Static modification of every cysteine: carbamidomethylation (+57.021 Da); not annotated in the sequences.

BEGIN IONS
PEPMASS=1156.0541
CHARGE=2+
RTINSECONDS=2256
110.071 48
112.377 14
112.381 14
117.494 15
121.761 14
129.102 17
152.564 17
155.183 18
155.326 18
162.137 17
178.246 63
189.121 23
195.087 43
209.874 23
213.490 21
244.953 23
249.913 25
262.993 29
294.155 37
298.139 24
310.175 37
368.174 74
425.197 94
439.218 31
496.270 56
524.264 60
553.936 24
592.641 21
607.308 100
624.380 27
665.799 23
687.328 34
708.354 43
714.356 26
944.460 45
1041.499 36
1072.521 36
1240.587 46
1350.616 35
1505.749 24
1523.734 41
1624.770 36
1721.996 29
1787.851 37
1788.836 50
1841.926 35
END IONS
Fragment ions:
310.175: y2 +YK
439.218: y3 +E
607.308: y5 +PA
708.354: y6 +T
1523.734: y14
1624.770: y15 +T
1787.851: y16 +Y
368.174: b3 +VMH
425.197: b4 +G
524.264: b5 +V
687.328: b6 +Y
944.460: b9 +TGV
1072.521: b10 +Q
129.102: y1-H2O
1350.616: y12-NH3
496.270: a5
195.087: internal HG
294.155: internal HGV
298.139: internal PAE
110.071: imm. H
Sequences that fit:
- VMHGVYTGVQGPTFETPAEYK 99%
Modifications: none; Chemical formula: C105H155N25O32S; Theoretical neutral mass: 2310.0991 Da; Mass error: -2.3 ppm; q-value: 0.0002; Neutral mass: 2310.094 Da; Stretches of unproven order: V1-H3, G8-V9, G11-E15, P17-A18, Y20-K21

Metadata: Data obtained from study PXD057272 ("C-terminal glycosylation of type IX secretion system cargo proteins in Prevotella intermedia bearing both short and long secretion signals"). This one is from Prevotella intermedia ATCC 25611 = DSM 20706. The sample: strain: ATCC 25611; medium: brain-heart infusion and tryptic soy broth with hemin, vitamin K and cysteine; time: 24 h growth. Protease: trypsin. The measurements used Orbitrap Fusion Lumos as the mass spectrometer and HCD for fragmentation.